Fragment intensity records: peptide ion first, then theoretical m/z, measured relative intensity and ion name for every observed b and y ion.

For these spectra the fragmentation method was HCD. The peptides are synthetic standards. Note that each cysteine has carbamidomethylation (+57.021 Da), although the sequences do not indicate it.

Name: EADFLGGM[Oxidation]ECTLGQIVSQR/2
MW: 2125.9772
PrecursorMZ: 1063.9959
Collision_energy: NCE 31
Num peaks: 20
175.119 30 y1
201.087 6 b2
303.178 15 y2
316.114 39 b3
390.210 100 y3
463.182 14 b4
489.278 56 y4
576.266 9 b5
602.362 31 y5
633.288 3 b6
730.421 11 y6
787.442 67 y7
837.345 4 b8
900.526 19 y8
1001.574 21 y9
1161.604 23 y10
1290.647 17 y11
1437.682 4 y12
1494.704 6 y13
1551.725 19 y14

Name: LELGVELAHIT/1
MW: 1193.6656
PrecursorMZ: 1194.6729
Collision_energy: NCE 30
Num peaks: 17
233.150 2 y2
243.134 10 b2
356.218 5 b3
370.208 56 y3
413.239 9 b4
441.246 26 y4
512.308 15 b5
554.330 15 y5
641.350 27 b6
683.372 11 y6
754.435 16 b7
782.441 4 y7
825.472 31 b8
839.462 8 y8
952.546 12 y9
962.531 100 b9
1075.615 61 b10

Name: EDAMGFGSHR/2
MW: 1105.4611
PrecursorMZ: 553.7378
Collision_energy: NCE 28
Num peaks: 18
175.119 8 y1
245.077 19 b2
302.154 1 y5^2+
312.178 4 y2
316.114 35 b3
330.664 8 y6^2+
396.185 14 y7^2+
399.210 5 y3
431.703 21 y8^2+
447.154 1 b4
456.231 37 y4
489.217 6 y9^2+
603.300 22 y5
660.321 100 y6
791.362 30 y7
862.399 17 y8
932.357 1 b9
977.426 5 y9

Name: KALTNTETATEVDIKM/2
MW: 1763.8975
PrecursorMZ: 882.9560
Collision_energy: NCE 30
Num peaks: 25
150.058 4 y1
200.139 11 b2
278.153 100 y2
313.223 20 b3
391.237 38 y3
414.271 10 b4
506.264 18 y4
516.272 7 b10^2+
528.314 6 b5
580.793 12 b11^2+
605.333 7 y5
629.362 7 b6
687.841 7 b13^2+
758.404 17 b7
835.423 10 y7
859.452 12 b8
906.460 6 y8
930.489 25 b9
1007.508 12 y9
1031.537 13 b10
1136.550 7 y10
1160.579 22 b11
1259.648 13 b12
1374.675 37 b13
1487.759 7 b14

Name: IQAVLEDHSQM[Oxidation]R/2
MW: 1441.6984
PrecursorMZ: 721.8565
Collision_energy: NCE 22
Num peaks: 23
175.119 10 y1
242.150 63 b2
313.187 77 b3
322.154 8 y2
412.255 59 b4
450.213 11 y3
516.232 9 y8^2+
525.340 23 b5
537.245 28 y4
565.767 24 y9^2+
601.285 97 y10^2+
654.382 17 b6
665.314 46 y11^2+
674.304 41 y5
769.409 18 b7
789.331 47 y6
906.468 25 b8
918.373 62 y7
993.500 11 b9
1031.458 100 y8
1121.559 6 b10
1130.526 33 y9
1201.563 70 y10

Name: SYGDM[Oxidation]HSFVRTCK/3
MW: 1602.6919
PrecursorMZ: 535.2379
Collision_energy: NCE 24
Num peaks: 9
147.113 1 y1
251.103 11 b2
449.234 3 y7^2+
591.281 5 y9^2+
648.795 4 y10^2+
649.285 2 b11^2+
677.306 100 y11^2+
758.837 5 y12^2+
897.461 2 y7

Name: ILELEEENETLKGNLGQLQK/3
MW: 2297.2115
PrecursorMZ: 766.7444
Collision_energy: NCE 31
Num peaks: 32
147.113 10 y1
227.175 100 b2
275.171 16 y2
356.218 52 b3
388.255 16 y3
469.302 5 b4
493.293 4 y9^2+
516.314 3 y4
549.835 1 y10^2+
573.336 17 y5
598.345 4 b5
600.359 5 y11^2+
664.880 2 y12^2+
686.420 6 y6
721.902 10 y13^2+
727.387 1 b6
786.423 14 y14^2+
800.462 4 y7
850.944 27 y15^2+
857.484 29 y8
915.466 37 y16^2+
955.989 1 b17^2+
972.008 38 y17^2+
985.579 14 y9
1036.529 52 y18^2+
1093.071 13 y19^2+
1098.663 5 y10
1199.711 7 y11
1328.753 3 y12
1442.796 4 y13
1571.839 2 y14
1700.881 1 y15

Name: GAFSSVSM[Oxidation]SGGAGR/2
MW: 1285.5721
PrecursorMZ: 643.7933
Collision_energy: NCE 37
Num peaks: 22
129.066 17 b2
175.119 16 y1
232.140 15 y2
276.134 35 b3
303.178 6 y3
326.148 2 y7^2+
360.199 13 y4
363.166 12 b4
369.664 6 y8^2+
417.220 42 y5
419.198 2 y9^2+
450.198 3 b5
462.714 1 y10^2+
504.252 72 y6
549.267 1 b6
615.283 1 y13^2+
651.288 24 y7
738.320 100 y8
837.388 27 y9
924.420 30 y10
1011.452 25 y11
1158.521 2 y12

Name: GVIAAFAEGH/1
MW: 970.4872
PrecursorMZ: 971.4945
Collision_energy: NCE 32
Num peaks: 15
156.077 70 y1
213.098 87 y2
270.181 32 b3
341.218 52 b4
342.141 69 y3
412.255 57 b5
413.178 100 y4
559.324 22 b6
560.246 89 y5
630.361 24 b7
631.283 47 y6
702.321 40 y7
759.404 12 b8
815.405 18 y8
816.425 10 b9

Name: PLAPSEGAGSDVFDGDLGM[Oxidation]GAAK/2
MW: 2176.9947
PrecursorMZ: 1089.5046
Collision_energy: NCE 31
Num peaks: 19
147.113 16 y1
211.144 36 b2
218.150 35 y2
282.181 44 b3
289.187 7 y3
346.208 41 y4
466.266 15 b5
493.244 11 y5
550.265 56 y6
663.349 69 y7
778.376 13 y8
835.398 100 y9
950.425 47 y10
982.448 10 b11
1081.516 18 b12
1097.493 60 y11
1196.562 38 y12
1311.589 13 y13
1712.743 12 y18

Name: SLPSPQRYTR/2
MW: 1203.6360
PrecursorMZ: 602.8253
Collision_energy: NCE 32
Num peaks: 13
175.119 30 y1
201.123 14 b2
276.167 3 y2
298.176 3 b3
410.725 7 y6^2+
439.230 4 y3
502.767 100 y8^2+
559.309 9 y9^2+
595.331 3 y4
820.442 6 y6
907.474 3 y7
1004.527 18 y8
1030.532 14 b9